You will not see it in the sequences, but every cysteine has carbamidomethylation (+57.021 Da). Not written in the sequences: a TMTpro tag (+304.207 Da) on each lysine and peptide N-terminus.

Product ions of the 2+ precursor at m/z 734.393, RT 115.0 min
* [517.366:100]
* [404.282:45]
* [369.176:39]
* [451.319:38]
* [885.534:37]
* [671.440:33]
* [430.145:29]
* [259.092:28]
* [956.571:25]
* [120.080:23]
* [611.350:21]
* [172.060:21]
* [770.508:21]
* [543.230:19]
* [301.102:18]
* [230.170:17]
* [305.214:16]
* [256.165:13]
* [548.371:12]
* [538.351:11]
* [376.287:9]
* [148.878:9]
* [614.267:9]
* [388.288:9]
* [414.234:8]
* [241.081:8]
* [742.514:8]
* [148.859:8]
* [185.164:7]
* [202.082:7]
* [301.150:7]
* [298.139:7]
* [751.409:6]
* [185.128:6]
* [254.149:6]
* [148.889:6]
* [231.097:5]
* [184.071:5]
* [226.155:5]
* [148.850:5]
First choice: VLPGVDALS(+79.97)NV
Confidence: 0.99
Calculated monoisotopic mass: 1466.7707 Da
Cleavages seen: 6 of 10
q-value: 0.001
Protein: Phosphoglycerate kinase 1 (Pgk1, P09411)
Species: Mus musculus
Neutral mass: 1466.771 Da
Peak assignments:
internal AL	185.128
internal PGV	254.149
y3-H3PO4	301.150
cleaved tag	305.214
internal PGVD	369.176
a1	376.287
b1	404.282
y4-H3PO4	414.234
b2	517.366
b4	671.440
a5	742.514
b5	770.508
b6	885.534
b7	956.571

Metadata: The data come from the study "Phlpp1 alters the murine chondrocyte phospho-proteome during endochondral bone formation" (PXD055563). The specimen is from Mus musculus. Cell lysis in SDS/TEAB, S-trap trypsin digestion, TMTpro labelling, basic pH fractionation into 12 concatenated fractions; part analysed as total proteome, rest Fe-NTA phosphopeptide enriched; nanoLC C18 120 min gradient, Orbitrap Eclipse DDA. The sample: material: chondrocytes; extract: phosphopeptide enriched (Fe-NTA); fraction: 11. Proteolytic enzyme: trypsin.